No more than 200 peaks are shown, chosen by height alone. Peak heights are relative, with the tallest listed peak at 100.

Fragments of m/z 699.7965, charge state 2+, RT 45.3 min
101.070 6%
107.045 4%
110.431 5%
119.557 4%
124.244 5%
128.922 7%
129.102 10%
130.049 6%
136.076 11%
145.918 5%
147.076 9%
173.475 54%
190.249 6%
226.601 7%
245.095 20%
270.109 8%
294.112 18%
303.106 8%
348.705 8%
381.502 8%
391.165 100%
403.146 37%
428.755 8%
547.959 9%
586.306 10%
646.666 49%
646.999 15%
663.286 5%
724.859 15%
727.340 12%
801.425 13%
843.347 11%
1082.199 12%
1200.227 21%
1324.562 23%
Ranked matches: {"ETGDAGASATFPM(ox)Q": "strong, 90%"}
Precursor error: +1.1 ppm | Share of listed intensity explained: 36% | Bond coverage: 4 of 13 | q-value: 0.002 | Order not fixed by the main ion series: E1-D4, A5-F11
Annotated peaks: 101.070 -> immonium Q, 130.049 -> y1-NH3, 147.076 -> y1, 270.109 -> b3-H2O, 294.112 -> y2, 391.165 -> y3, 403.146 -> b4, 843.347 -> b10-H2O

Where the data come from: Material from Homo sapiens was analysed. Recorded for this sample: material: B lymphoblastoid cells (EBV-transformed), HLA-DQ8 immunopurified peptides; extract: anti-HLA-DQ immunoaffinity, acid elution. Digestion protocol: none (no protease). Measurements were performed with Orbitrap Fusion as the instrument.